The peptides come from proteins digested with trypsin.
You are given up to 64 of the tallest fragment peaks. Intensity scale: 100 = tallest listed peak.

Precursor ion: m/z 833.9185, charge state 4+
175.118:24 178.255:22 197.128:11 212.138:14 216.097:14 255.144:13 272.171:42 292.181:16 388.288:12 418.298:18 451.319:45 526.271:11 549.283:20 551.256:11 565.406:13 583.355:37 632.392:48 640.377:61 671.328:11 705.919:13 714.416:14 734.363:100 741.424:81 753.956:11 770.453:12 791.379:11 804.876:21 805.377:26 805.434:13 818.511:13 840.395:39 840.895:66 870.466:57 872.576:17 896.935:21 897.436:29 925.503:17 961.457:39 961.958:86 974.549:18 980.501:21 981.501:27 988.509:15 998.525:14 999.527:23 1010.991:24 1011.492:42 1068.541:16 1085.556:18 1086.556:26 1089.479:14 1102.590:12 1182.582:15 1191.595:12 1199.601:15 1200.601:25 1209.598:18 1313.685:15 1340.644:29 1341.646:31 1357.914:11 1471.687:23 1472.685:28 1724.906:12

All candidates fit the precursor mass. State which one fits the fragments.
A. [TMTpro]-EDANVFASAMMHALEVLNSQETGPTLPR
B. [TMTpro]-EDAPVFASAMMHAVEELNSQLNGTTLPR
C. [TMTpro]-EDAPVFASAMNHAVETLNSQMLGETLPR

A, that is, [TMTpro]-EDANVFASAMMHALEVLNSQETGPTLPR. Matches (b and y ions) = 22 for A, 3 for B and 3 for C.

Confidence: confident
Peak annotations: y1 (175.118), y2 (272.171), y5 (583.355), y5²⁺ (292.181), y6 (640.377), y7 (741.424), y8 (870.466), y9 (998.525), y10 (1085.556), y11 (1199.601), y16 (1724.906), b2 (549.283), b4 (734.363), b6 (980.501), b9 (1209.598), b10 (1340.644), b11 (1471.687), b12²⁺ (804.876), b13²⁺ (840.395), b14²⁺ (896.935), b15²⁺ (961.457), b16²⁺ (1010.991), y2-NH3 (255.144), y9-NH3 (981.501), y11-NH3 (1182.582), b9-H2O (1191.595), internal SQ (216.097), b12²⁺ M+1 (805.377), b13²⁺ M+1 (840.895), b14²⁺ M+1 (897.436), b15²⁺ M+1 (961.958), b16²⁺ M+1 (1011.492), b10 M+1 (1341.646), b11 M+1 (1472.685)